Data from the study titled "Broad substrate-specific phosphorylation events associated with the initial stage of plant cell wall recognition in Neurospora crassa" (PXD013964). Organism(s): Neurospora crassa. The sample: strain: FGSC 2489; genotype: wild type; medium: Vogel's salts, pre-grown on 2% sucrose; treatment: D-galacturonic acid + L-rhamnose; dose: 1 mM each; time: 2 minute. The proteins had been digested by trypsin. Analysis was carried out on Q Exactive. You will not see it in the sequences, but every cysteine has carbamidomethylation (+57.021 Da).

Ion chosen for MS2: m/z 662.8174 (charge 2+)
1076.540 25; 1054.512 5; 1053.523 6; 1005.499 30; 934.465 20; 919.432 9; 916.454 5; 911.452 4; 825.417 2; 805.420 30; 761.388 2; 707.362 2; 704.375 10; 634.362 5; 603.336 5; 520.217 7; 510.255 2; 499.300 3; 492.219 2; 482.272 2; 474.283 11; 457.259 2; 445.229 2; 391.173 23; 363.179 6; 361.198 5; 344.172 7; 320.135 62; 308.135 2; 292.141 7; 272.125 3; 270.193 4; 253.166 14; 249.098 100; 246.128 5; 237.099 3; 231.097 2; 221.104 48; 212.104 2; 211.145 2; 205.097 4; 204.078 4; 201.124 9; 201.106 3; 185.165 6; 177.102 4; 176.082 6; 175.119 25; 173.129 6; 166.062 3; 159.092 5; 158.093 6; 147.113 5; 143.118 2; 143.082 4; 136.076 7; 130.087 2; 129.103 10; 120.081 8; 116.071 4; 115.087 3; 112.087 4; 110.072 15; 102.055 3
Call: (-17.03)-QHAAETTELWR (very high)
Calculated mass: 1323.6208 Da
Explained intensity: 75%
Backbone bonds with an ion: 8 of 10
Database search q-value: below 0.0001
Protein: Cytochrome c oxidase subunit 13, mitochondrial (eat-5, V5IRD7)
Protein's organism: Neurospora crassa
Residues whose order the peaks leave open: Q1-H2, T7-E8
Marked peaks: 175.119 [y1 +R], 361.198 [y2 +W], 474.283 [y3 +L], 704.375 [y5 +TE], 805.420 [y6 +T], 934.465 [y7 +E], 1005.499 [y8 +A], 1076.540 [y9 +A], 249.098 [b2 +(-17.03)-QH], 320.135 [b3 +A], 391.173 [b4 +A], 520.217 [b5 +E], 158.093 [y1-NH3], 344.172 [y2-NH3], 457.259 [y3-NH3], 916.454 [y7-H2O], 221.104 [a2], 292.141 [a3], 363.179 [a4], 492.219 [a5], 115.087 [internal AA-CO], 143.082 [internal AA], 231.097 [internal ET], 272.125 [internal AAE], 445.229 [internal TTEL], 102.055 [imm E], 110.072 [imm H], 112.087 [imm R-NH3], 159.092 [imm W]